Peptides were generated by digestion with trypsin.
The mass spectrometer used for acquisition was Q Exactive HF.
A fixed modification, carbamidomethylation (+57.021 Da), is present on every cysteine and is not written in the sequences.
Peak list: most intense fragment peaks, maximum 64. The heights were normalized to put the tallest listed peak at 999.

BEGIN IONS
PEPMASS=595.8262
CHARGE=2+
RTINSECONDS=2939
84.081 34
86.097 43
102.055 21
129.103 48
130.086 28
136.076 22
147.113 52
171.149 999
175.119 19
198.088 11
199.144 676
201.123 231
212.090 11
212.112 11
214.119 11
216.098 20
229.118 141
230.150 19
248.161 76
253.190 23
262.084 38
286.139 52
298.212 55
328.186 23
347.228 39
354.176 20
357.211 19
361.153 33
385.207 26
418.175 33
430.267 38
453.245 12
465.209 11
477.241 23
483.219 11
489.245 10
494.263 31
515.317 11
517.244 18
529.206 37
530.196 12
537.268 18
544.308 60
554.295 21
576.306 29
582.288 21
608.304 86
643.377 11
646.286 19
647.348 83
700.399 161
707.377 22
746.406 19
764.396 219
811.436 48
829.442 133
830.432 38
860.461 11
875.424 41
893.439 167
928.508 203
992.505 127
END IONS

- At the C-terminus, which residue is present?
  K, that is, lysine.

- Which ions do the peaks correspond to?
    147.11 y1 +K
  248.16 y2 +T
  347.23 y3 +V
  494.26 y4 +M(+15.99)
  608.30 y5 +N
  707.38 y6 +V
  764.40 y7 +G
  893.44 y8 +E
  992.51 y9 +V
  199.14 b2 +VV
  298.21 b3 +V
  129.10 y1-H2O
  130.09 y1-NH3
  230.15 y2-H2O
  430.27 y4-CH4SO
  477.24 y4-NH3
  544.31 y5-CH4SO
  643.38 y6-CH4SO
  700.40 y7-CH4SO
  829.44 y8-CH4SO
  875.42 y8-H2O
  928.51 y9-CH4SO
  171.15 a2
  201.12 internal VT
  214.12 internal VN
  229.12 internal VE
  262.08 internal NM(+15.99)
  286.14 internal VEG
  328.19 internal VVE
  361.15 internal VNM(+15.99)
  385.21 internal VVEG
  418.18 internal GVNM(+15.99)
  84.08 immonium K-NH3
  102.06 immonium E

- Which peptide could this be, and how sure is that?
  VVVEGVNM(+15.99)VTK
Certainty: confident, 99%

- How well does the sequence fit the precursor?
  Compared with the calculated m/z (595.8261), the error amounts to +0.2 ppm.

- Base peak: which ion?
  Peak m/z 171.149 -> a2: the first 2 residues (VV), charge 1+, minus CO.

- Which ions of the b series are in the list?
  b2 and b3.

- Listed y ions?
  y1, y2, y3, y4, y5, y6, y7, y8 and y9.